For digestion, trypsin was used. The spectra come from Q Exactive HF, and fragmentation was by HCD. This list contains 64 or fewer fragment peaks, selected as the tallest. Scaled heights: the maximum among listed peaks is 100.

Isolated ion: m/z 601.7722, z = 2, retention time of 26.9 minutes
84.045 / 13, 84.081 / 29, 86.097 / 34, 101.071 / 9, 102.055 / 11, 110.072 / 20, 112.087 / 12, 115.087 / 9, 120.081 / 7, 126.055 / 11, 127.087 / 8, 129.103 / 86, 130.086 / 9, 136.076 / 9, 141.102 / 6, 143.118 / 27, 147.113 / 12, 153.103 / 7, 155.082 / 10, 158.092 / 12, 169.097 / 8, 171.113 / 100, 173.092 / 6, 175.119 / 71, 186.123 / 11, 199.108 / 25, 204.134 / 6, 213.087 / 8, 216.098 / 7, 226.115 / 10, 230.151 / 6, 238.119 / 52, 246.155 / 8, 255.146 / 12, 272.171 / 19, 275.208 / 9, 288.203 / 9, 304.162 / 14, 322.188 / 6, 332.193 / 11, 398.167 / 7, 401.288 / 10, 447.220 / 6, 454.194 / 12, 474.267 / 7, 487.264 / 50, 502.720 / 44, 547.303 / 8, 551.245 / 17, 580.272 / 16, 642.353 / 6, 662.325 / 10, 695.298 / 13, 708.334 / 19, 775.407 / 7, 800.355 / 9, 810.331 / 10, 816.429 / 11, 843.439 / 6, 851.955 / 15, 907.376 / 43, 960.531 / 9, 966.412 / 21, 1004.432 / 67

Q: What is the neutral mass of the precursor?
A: 1201.530 Da, i.e. (m/z − 1.00728) × 2.

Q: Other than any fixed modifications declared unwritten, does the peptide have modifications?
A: The answer is no.

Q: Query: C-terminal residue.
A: Arginine (R)

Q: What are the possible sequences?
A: TPPPDDFEER, probability 99%

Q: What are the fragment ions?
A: 84.05 Imm-E-H2O, 102.06 Imm-E, 112.09 Imm-R-NH3, 120.08 Imm-F, 158.09 y1-NH3, 171.11 a2, 175.12 y1, 199.11 b2, 304.16 y2, 454.19 y7 2+, 502.72 y8 2+, 551.25 y9 2+, 580.27 y4, 695.30 y5, 810.33 y6, 907.38 y7, 1004.43 y8

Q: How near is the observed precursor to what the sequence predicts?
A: Calculated m/z: 601.7698; error: +3.9 ppm.